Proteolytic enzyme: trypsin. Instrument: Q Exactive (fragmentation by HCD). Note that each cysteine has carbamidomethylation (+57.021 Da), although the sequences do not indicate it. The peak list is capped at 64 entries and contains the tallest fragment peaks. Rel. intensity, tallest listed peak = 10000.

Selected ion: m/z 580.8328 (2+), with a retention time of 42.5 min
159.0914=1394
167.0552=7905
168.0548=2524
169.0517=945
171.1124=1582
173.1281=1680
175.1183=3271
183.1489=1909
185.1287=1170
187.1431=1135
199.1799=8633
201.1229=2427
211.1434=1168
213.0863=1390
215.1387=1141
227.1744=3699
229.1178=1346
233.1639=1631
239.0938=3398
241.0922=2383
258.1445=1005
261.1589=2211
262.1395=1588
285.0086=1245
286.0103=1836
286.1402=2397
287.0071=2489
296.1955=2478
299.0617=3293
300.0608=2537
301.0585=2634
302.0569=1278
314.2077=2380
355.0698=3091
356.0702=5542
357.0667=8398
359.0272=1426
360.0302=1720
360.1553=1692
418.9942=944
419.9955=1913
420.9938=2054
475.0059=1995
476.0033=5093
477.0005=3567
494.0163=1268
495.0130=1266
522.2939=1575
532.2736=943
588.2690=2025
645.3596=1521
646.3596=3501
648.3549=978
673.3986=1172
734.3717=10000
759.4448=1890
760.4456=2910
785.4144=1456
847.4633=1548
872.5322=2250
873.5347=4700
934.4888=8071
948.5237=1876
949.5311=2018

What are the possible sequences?
LLSLPDFLDK, near certain

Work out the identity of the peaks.
- 199.1799: a2
- 227.1744: b2
- 262.1395: y2
- 296.1955: b3-H2O
- 314.2077: b3
- 360.1553: PDF internal
- 522.2939: y4
- 588.2690: PDFLD internal
- 734.3717: y6
- 847.4633: y7
- 934.4888: y8